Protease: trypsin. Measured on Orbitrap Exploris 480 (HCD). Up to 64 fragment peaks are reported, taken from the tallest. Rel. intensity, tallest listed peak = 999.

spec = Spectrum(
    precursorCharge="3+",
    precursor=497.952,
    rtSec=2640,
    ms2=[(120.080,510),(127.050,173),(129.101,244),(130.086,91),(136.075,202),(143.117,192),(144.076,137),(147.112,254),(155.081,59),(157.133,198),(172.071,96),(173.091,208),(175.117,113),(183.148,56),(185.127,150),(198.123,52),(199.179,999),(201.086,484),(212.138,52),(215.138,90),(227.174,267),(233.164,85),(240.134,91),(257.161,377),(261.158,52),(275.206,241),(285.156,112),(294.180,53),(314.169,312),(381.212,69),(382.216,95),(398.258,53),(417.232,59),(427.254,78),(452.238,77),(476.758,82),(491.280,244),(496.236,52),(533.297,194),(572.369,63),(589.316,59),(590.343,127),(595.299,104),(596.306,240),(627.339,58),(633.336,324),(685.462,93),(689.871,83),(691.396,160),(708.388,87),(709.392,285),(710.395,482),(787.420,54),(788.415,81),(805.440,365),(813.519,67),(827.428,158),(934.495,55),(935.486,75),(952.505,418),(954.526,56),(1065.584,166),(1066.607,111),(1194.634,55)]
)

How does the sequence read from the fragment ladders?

In neutral form, the 3+ precursor at m/z 497.952 has a mass of 1490.834 Da.

y-ion ladder, read starting at the C-terminus, from H2O plus a proton (19.018):
y1 147.112: +128.094 = K
y2 275.206: +128.094 = K
y4 491.280: +216.074 = a gap that fits D + T, or E + S (order open)
y5 590.343: +99.063 = V
y6 691.396: +101.053 = T
y7 805.440: +114.044 = N
y8 952.505: +147.065 = F
y9 1065.584: +113.079 = L/I
y10 1194.634: +129.050 = E
Intact peptide (MH+) less the final y ion: 297.21 = a stretch that the mass alone does not identify

In the b series, reading runs from the N-terminus and begins at a proton (1.007):
b2 227.174: +226.167 = tentatively L/I + L/I
b4 427.254: +200.080 = a gap that fits A + E (order open)

Across the two ladders, b 227.174 to the complement of y 1194.634: 71.04 = A

Result: (226.167 Da)AELFNTV(216.074 Da)KK, incomplete where a mass is shown. Mass does not tell L from I, so L stands for either.

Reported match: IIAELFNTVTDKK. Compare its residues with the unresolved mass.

- II: calculated 226.168, observed 226.167
- TD: calculated 216.075, observed 216.074
The whole peptide comes to 1490.834 Da, against 1490.834 measured.

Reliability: very strong
Fragment ions:
- 199.179: a(2)
- 120.080: immonium F
- 201.086: AE internal
- 952.505: y(8)
- 805.440: y(7)
- 633.336: y(11)^2
- 314.169: IAE internal
- 227.174: b(2)
- 147.112: y(1)
- 129.101: y(1)-18
- 491.280: y(4)
- 275.206: y(2)
- 173.091: AE-28 internal
- 157.133: IA-28 internal
- 533.297: y(9)^2
- 1065.584: y(9)
- 691.396: y(6)
- 185.127: IA internal
- 590.343: y(5)
- 130.086: y(1)-17
- 233.164: LF-28 internal
- 476.758: y(8)^2
- 788.415: y(7)-17
- 427.254: b(4)
- 935.486: y(8)-17
- 934.495: y(8)-18
- 1194.634: y(10)
- 787.420: y(7)-18
- 261.158: LF internal